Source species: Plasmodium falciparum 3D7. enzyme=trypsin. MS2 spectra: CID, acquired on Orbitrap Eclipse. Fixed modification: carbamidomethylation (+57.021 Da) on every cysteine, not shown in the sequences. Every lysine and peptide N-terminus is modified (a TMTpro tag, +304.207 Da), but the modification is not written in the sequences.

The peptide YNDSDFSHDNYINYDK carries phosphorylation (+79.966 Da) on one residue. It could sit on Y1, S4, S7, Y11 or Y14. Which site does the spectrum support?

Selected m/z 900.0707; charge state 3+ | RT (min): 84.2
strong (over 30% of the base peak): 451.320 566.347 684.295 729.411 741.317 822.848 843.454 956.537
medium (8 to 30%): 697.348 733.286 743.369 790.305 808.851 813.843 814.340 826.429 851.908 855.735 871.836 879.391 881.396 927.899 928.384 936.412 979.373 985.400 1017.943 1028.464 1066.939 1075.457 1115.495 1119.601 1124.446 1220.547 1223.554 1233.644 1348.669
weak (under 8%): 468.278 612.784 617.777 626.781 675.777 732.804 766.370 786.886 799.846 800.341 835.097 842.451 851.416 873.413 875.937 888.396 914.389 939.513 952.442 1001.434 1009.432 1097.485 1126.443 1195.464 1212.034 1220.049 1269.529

The assignment to S4 agrees with b1 at 468.278, b3 at 697.348 and y13(2+) at 1001.434, while the assignment to Y1 does not. Judged by y10(2+) at 786.886, b5 at 979.373 and b6 at 1126.443, the fit is to S4 and not to S7. What is seen for b10(2+) at 790.305, y6 at 1119.601 and y7 at 1233.644 fits S4 and does not fit Y11. S4 carries the modification: YNDS(ph)DFSHDNYINYDK.

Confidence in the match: near certain, 99%
Identified fragments:
y1	451.320
b1	468.278
y2	566.347
b8-H3PO4(2+)	626.781
b8(2+)	675.777
b9-H3PO4(2+)	684.295
b3	697.348
y3	729.411
b9(2+)	733.286
b10-H3PO4(2+)	741.317
y9(2+)	743.369
b4-H3PO4	766.370
y10(2+)	786.886
b10(2+)	790.305
b11-H3PO4(2+)	822.848
y4-NH3	826.429
y4	843.454
y11-H2O(2+)	851.416
y11-NH3(2+)	851.908
b11(2+)	871.836
b12-H3PO4(2+)	879.391
b5-H3PO4	881.396
b12(2+)	928.384
b13-H3PO4(2+)	936.412
y5-NH3	939.513
y13-H3PO4(2+)	952.442
y5	956.537
b5	979.373
b13(2+)	985.400
y13(2+)	1001.434
b14-H3PO4(2+)	1017.943
b6-H3PO4	1028.464
b14(2+)	1066.939
b15-H3PO4(2+)	1075.457
b7-H3PO4	1115.495
y6	1119.601
b15(2+)	1124.446
b6	1126.443
b7-H2O	1195.464
y7	1233.644
y8	1348.669